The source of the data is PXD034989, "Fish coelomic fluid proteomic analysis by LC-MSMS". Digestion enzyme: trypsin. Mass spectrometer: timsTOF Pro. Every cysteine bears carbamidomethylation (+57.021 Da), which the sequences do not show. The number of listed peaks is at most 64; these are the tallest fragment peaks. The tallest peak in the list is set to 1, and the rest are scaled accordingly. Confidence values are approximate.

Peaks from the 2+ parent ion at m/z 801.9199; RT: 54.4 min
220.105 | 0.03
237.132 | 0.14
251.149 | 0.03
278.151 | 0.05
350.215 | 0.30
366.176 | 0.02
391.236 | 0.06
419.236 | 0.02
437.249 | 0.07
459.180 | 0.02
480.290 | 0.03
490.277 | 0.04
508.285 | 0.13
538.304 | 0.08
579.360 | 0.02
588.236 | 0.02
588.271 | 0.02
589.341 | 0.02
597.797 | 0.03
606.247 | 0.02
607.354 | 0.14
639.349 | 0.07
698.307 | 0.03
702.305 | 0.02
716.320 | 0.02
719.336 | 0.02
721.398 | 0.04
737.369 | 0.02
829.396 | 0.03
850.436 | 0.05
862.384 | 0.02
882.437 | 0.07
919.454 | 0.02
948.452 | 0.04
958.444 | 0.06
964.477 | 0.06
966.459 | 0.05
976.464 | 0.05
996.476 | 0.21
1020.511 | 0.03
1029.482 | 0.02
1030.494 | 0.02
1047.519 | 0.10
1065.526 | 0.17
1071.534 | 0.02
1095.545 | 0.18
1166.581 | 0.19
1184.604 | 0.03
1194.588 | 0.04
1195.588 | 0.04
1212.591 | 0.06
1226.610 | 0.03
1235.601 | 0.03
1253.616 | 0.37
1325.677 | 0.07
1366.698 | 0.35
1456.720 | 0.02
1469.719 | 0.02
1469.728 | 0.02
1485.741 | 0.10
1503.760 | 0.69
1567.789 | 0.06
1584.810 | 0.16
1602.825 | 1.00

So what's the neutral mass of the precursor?
1601.825 Da, i.e. (m/z − 1.00728) × 2.

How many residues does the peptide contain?
The peptide has 14 residues.

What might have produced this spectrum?
- VHLSAVNENTFLMK [firm]

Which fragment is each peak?
278.151  y2
391.236  y3
538.304  y4
639.349  y5
882.437  y7
996.476  y8
1095.545  y9
1166.581  y10
1253.616  y11
1366.698  y12
1503.760  y13
237.132  b2
350.215  b3
437.249  b4
508.285  b5
607.354  b6
721.398  b7
850.436  b8
964.477  b9
1065.526  b10
1212.591  b11
1325.677  b12
1456.720  b13
1235.601  y11-H2O
1485.741  y13-H2O
419.236  b4-H2O
490.277  b5-H2O
589.341  b6-H2O
1047.519  b10-H2O
1194.588  b11-H2O
597.797  b11-H2O++
480.290  a5
579.360  a6
1184.604  a11
1602.825  prec
251.149  internal-HL
459.180  internal-NENT
1195.588  b11-H2O isotope

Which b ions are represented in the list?
b2, b3, b4, b5, b6, b7, b8, b9, b10, b11, b12 and b13.

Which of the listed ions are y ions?
y2, y3, y4, y5, y7, y8, y9, y10, y11, y12 and y13.